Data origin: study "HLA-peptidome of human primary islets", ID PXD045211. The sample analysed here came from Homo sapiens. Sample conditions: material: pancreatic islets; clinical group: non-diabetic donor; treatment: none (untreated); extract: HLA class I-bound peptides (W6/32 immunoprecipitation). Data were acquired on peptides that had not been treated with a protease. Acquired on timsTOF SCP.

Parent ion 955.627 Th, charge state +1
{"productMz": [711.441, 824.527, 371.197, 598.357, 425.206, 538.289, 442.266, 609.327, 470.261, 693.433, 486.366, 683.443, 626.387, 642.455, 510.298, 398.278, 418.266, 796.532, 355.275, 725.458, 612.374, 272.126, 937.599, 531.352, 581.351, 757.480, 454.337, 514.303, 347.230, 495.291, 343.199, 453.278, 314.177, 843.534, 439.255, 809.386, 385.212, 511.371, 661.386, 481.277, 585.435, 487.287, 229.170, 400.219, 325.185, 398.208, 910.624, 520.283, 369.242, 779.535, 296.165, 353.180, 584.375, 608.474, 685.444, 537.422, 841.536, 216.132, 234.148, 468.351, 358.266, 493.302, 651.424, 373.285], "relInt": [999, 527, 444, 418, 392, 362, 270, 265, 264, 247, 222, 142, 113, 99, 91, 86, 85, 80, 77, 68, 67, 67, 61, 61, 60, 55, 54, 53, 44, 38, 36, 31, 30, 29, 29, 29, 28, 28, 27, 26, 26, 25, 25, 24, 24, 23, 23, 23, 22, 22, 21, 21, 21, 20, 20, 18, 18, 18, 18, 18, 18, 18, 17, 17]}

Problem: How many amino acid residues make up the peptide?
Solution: The peptide has 9 residues.

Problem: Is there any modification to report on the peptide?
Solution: No reportable modification.

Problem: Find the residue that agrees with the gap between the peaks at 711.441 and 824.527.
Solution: With a residue mass of 113.084, leucine or isoleucine (L/I) matches the gap of 113.086.

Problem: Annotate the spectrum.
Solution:
358.266 y3
486.366 y4
585.435 y5
642.455 y6
757.480 y7
371.197 b4
470.261 b5
598.357 b6
711.441 b7
824.527 b8
468.351 y4-H2O
353.180 b4-H2O
693.433 b7-H2O
343.199 a4
442.266 a5
683.443 a7
796.532 a8
937.599 prec-H2O
272.126 int(VDG)
355.275 int(KLL)
398.278 int(GVKL)
400.219 int(DGVK)
454.337 int(VKLL)

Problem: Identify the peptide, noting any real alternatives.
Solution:
1. VVDGVKLLI, probability 99%